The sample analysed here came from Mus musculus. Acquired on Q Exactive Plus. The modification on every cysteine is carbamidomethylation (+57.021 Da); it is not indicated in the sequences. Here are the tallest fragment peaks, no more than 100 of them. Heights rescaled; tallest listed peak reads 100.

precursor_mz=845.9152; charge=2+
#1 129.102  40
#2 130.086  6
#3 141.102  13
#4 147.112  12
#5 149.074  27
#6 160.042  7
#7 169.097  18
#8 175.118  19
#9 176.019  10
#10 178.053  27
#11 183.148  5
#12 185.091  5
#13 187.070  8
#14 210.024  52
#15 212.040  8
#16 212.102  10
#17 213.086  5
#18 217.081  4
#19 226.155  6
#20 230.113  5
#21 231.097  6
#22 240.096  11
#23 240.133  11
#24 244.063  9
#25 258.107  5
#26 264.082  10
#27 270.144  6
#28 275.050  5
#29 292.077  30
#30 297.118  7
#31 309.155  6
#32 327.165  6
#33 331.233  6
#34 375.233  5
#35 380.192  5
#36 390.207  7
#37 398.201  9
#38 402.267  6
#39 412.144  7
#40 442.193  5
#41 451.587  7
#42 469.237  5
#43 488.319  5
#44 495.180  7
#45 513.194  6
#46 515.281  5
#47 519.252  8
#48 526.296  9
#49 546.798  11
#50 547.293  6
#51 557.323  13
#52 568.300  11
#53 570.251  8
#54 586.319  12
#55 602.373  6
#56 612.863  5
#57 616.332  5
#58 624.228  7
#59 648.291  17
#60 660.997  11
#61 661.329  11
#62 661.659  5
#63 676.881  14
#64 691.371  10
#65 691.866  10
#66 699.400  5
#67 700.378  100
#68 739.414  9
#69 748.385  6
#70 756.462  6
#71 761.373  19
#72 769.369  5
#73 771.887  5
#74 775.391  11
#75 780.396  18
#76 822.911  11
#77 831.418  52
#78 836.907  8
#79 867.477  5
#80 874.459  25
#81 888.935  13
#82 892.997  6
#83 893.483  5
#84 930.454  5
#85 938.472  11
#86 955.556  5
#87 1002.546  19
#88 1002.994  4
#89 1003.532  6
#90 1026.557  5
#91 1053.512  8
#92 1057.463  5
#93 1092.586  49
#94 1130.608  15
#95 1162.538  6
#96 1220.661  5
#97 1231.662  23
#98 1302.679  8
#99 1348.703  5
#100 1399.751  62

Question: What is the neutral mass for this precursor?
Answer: Mass (neutral) 1689.816 Da, computed as (m/z − 1.00728) × 2.

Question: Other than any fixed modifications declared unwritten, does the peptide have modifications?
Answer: No, nothing to report.

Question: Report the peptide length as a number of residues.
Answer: Number of residues: 14.

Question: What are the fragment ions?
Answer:
y1: 175.12
y3: 390.21
y4: 519.25
y5: 648.29
y6: 761.37
y7: 874.46
y8: 1002.55
y9: 1130.61
y10: 1231.66
y10++: 616.33
y11: 1302.68
y12: 1399.75
y12++: 700.38
y13++: 780.40
b2: 292.08
b8: 930.45
y12-H2O++: 691.37
y12-NH3++: 691.87
y13-NH3++: 771.89
a2: 264.08
prec-H2O++: 836.91
internal PAT: 270.14
internal PATQ: 398.20
internal PATQK: 526.30

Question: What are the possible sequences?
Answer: MCPATQKLIEESQR
How sure: 0.99

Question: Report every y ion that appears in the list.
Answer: y1, y3, y4, y5, y6, y7, y8, y9, y10, y11, y12 and y13.